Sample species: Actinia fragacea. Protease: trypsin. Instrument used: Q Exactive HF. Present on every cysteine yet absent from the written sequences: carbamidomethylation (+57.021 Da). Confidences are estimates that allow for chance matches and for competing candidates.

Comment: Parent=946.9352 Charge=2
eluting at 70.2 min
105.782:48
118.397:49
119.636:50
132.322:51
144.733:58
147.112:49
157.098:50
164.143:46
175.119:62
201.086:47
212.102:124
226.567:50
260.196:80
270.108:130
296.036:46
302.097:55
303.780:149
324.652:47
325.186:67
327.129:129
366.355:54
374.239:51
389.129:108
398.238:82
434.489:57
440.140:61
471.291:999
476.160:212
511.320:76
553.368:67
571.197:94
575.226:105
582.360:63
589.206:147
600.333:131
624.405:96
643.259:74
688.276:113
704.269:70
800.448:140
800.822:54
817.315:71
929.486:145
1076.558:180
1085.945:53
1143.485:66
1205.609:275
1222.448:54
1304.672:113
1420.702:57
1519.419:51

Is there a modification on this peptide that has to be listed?
Yes. Present: acetylation on the N-terminus.

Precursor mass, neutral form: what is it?
Using (m/z − 1.00728) × 2, the mass is 1891.856 Da.

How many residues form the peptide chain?
Length: 17 residues.

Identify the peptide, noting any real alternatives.
[Acetyl]-ASSGEDVEFESLEPNIK
ID confidence: 90%

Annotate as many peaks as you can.
147.112 = y1, 201.086 = b2, 212.102 = PN internal, 260.196 = y2, 270.108 = b3-18, 302.097 = GED internal, 325.186 = PNI internal, 327.129 = b4-18, 374.239 = y3, 389.129 = SGED internal, 471.291 = y4, 571.197 = b6-18, 589.206 = b6, 600.333 = y5, 688.276 = b7, 800.448 = y7, 817.315 = b8, 929.486 = y8, 1076.558 = y9, 1205.609 = y10, 1304.672 = y11

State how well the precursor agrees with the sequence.
Since the calculated m/z is 946.9416, the error works out to -6.8 ppm.